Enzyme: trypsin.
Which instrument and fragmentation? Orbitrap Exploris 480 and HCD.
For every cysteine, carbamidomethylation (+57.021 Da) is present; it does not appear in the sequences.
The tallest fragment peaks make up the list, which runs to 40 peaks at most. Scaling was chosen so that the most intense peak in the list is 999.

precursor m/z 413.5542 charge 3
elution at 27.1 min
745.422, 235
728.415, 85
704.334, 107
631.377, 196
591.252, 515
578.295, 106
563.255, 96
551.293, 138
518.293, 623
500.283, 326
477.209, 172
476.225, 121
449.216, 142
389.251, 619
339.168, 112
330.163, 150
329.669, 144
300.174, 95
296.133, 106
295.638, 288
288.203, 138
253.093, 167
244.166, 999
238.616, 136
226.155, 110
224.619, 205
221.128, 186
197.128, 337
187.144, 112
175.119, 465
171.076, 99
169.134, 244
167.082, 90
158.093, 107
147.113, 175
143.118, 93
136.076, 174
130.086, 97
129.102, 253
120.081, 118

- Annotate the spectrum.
  y1 +R at 175.12, y2 +L at 288.20, y3 +T at 389.25, y4 +E at 518.29, y5 +I at 631.38, y6 +N at 745.42, y1-NH3 at 158.09, y4-H2O at 500.28, b3-H2O at 339.17, b4-NH3 at 477.21, b4-H2O++ at 238.62, b5-NH3 at 591.25, b5-H2O++ at 295.64, b5-NH3++ at 296.13, b6-NH3 at 704.33, internal DH at 253.09

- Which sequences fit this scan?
  QLDHNIETLR - almost certain

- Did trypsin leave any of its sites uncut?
  There are none.

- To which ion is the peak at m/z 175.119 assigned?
  The ion at m/z 175.119 is y1, corresponding to the last residue (R), charge 1+.

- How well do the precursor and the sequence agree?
  Error -0.6 ppm vs. calculated m/z 413.5544.

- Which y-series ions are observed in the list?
  y1, y2, y3, y4, y5 and y6.